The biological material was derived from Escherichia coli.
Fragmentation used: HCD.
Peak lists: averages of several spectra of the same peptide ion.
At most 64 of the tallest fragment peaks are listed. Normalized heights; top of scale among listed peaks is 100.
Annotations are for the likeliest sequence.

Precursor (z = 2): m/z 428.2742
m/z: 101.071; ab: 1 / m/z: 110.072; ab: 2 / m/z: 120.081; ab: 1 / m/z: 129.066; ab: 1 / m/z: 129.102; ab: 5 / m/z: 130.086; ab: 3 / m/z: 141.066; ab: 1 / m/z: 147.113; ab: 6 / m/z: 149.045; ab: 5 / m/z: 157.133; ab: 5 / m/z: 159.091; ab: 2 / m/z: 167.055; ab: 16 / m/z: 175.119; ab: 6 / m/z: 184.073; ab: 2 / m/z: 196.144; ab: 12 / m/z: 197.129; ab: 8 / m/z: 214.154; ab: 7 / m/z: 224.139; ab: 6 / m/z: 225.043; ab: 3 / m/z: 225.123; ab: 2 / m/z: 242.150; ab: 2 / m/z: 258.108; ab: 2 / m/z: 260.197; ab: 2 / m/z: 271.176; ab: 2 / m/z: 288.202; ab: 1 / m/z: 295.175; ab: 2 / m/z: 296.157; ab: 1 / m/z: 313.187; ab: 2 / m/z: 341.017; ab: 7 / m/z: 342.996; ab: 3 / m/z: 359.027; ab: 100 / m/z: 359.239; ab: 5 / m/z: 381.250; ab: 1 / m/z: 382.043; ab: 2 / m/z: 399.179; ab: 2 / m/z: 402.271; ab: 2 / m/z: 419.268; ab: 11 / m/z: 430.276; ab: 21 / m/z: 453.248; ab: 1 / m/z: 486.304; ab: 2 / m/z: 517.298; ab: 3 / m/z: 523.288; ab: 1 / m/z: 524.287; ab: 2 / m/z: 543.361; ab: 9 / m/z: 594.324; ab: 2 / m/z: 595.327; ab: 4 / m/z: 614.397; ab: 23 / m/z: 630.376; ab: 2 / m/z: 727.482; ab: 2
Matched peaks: {"175.119": "y1", "288.202": "y2", "359.239": "y3", "430.276": "y4", "543.361": "y5", "614.397": "y6", "727.482": "y7", "242.150": "b2", "313.187": "b3", "271.176": "y2-17", "224.139": "b2-18", "225.123": "b2-17", "295.175": "b3-18", "296.157": "b3-17", "101.071": "a1", "214.154": "a2", "419.268": "prec-18^2"}
Assignment: QLAIAAIR - 99%
Mods: none; Elemental formula: C38H70N12O10; Theoretical neutral mass: 854.5338 Da; Intensity explained: 33%; Cleavages seen: 7 of 7